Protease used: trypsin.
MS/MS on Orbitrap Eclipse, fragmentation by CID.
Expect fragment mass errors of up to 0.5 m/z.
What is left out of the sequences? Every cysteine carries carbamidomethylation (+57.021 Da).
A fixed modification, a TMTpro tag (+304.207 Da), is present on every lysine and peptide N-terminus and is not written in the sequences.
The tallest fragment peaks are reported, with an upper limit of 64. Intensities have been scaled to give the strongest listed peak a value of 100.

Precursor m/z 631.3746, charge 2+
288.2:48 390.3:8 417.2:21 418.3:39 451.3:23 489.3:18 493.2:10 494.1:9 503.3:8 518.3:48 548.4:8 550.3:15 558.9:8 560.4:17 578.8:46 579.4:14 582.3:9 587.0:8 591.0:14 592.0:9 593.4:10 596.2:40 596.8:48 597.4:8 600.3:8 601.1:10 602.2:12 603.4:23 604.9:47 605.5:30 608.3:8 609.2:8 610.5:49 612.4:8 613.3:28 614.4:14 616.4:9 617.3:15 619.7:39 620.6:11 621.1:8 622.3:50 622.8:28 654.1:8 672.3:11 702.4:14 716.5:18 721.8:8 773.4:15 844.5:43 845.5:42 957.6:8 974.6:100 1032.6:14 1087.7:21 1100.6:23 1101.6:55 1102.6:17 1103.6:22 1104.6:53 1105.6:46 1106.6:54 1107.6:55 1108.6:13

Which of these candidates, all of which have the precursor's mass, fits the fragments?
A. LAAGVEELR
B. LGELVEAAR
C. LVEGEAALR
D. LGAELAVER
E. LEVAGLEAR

Answer: A (LAAGVEELR).

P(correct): 99%
Peaks accounted for: 288.2 y2, 417.2 y3, 702.4 y6, 773.4 y7, 844.5 y8, 418.3 b1, 489.3 b2, 560.4 b3, 617.3 b4, 716.5 b5, 974.6 b7, 1087.7 b8, 957.6 b7-NH3, 390.3 a1, 622.3 precursor-H2O^2+